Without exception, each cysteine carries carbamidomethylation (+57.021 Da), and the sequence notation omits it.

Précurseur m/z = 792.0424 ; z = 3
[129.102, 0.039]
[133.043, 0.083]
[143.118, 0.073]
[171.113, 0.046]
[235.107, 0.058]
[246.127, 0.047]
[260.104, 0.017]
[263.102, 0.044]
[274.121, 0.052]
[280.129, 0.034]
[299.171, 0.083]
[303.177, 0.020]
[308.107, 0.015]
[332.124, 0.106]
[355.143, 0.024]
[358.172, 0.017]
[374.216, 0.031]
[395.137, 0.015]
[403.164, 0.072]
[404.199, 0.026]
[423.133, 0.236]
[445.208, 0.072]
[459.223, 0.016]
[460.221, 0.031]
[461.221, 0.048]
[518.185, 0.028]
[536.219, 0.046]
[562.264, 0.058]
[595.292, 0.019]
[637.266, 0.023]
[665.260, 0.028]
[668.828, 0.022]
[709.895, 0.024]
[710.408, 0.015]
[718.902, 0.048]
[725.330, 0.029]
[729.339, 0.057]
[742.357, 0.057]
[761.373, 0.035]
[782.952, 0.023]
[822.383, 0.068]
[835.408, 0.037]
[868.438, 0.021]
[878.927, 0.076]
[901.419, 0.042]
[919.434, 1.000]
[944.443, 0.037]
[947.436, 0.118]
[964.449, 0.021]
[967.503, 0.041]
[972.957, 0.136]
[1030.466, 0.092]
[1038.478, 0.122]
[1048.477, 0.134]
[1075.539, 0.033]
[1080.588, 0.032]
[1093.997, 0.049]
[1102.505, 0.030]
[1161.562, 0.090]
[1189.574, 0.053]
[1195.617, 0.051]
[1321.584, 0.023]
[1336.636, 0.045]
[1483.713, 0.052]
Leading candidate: AVQMGMSSVFFNKGENCIAAGR (almost certain)
Mods: only the fixed ones
Precursor mass error: +1.1 ppm
Matched intensity: 30%
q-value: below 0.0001
Taxon: Mus musculus
Residues whose order the peaks leave open: A1-V2, S8-V9, G14-E15, N16-I18, A20-R22
Fragment assignments:
303.177 y3 +AGR
374.216 y4 +A
761.373 y7 +NCI
947.436 y9 +GE
1075.539 y10 +K
1189.574 y11 +N
595.292 y11²⁺
1336.636 y12 +F
668.828 y12²⁺
1483.713 y13 +F
742.357 y13²⁺
835.408 y15²⁺ +SV
878.927 y16²⁺ +S
944.443 y17²⁺ +M
972.957 y18²⁺ +G
1102.505 y20²⁺ +QM
171.113 b2 +AV
299.171 b3 +Q
1038.478 b10
964.449 y18-NH3²⁺
1093.997 y20-NH3²⁺
143.118 a2
133.043 immonium C(cam)

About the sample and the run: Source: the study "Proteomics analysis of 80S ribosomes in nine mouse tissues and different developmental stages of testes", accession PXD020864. Sample organism: Mus musculus. Proteins were subjected to digestion with trypsin. How were the spectra acquired? On Orbitrap Fusion Lumos, using HCD.